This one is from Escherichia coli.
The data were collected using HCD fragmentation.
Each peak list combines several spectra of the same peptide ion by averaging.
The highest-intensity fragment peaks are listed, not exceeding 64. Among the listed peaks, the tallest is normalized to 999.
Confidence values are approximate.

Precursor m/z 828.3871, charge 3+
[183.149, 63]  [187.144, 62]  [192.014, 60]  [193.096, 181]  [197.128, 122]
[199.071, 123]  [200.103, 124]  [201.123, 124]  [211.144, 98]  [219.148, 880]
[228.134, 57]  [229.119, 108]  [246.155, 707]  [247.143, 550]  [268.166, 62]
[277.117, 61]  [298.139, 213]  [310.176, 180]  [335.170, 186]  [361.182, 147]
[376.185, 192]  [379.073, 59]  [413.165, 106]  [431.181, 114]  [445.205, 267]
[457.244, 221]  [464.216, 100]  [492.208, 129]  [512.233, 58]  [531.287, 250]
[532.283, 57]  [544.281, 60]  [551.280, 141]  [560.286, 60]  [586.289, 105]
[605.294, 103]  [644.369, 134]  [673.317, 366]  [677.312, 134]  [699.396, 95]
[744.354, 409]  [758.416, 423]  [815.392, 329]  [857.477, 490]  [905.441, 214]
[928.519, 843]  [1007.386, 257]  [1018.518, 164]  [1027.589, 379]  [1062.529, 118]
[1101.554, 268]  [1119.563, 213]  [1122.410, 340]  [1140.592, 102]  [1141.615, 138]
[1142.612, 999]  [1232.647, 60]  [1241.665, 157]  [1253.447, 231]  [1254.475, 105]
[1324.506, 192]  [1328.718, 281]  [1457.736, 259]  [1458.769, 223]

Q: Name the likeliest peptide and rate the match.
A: AAGYELGKDITLAM[Oxidation]DCAASEFYK (very strong)

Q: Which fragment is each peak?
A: 200.103 -> b3+; 310.176 -> y2+; 457.244 -> y3+; 464.216 -> a5+; 492.208 -> b5+; 551.280 -> b11-H2O++; 560.286 -> b11++; 586.289 -> y4+; 605.294 -> b6+; 673.317 -> y5+; 744.354 -> y6+; 815.392 -> y7+; 905.441 -> b9+; 1018.518 -> b10+; 1101.554 -> b11-H2O+; 1119.563 -> b11+; 1232.647 -> b12+

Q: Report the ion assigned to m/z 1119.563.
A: The peak at m/z 1119.563 is assigned to b11+, which represents the first 11 residues (AAGYELGKDIT), charge 1+.

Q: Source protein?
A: Enolase (eno, P0A6P9), residues 232 to 254.

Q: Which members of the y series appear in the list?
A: y2, y3, y4, y5, y6 and y7.